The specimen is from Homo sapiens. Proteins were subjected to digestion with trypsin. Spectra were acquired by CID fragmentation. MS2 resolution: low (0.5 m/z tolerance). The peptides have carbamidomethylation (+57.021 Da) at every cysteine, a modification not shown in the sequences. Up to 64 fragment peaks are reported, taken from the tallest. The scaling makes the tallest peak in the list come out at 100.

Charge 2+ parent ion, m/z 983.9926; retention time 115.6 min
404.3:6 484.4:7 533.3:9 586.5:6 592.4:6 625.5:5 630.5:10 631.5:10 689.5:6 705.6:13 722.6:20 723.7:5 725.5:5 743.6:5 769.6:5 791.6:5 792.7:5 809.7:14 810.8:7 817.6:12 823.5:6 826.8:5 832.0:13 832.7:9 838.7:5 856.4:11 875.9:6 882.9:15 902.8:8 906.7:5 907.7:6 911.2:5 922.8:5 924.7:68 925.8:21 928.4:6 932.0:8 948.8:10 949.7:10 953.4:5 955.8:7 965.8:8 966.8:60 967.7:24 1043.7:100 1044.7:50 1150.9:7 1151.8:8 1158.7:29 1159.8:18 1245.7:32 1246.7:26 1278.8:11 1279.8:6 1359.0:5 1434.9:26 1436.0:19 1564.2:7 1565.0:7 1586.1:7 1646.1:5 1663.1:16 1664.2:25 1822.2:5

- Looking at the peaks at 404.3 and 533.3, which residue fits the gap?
  The spacing comes out at 129.0. That corresponds to glutamate (E), residue mass 129.0.

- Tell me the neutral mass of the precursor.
  A neutral mass of 1965.971 Da follows from (m/z − 1.00728) × 2.

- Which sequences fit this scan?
  1. QGPVNLLSDPEQGVEVTGQ (prob. 99%)

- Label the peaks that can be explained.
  {"404.3": "y4", "533.3": "y5", "592.4": "b6-NH3", "689.5": "y7", "705.6": "b7-NH3", "722.6": "b7", "723.7": "b7 13C", "791.6": "b8-H2O", "792.7": "b8-NH3", "809.7": "b8", "810.8": "b8 13C", "817.6": "y8", "906.7": "b9-H2O", "907.7": "b9-NH3", "924.7": "b9", "925.8": "b9 13C", "1043.7": "y10", "1044.7": "y10 13C", "1150.9": "b11", "1158.7": "y11", "1159.8": "y11 13C", "1245.7": "y12", "1246.7": "y12 13C", "1278.8": "b12", "1279.8": "b12 13C", "1434.9": "b14", "1436.0": "b14 13C", "1586.1": "y15", "1646.1": "b16-NH3", "1663.1": "b16"}

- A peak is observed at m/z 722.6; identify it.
  m/z 722.6, ion b7, the first 7 residues (QGPVNLL), charge 1+.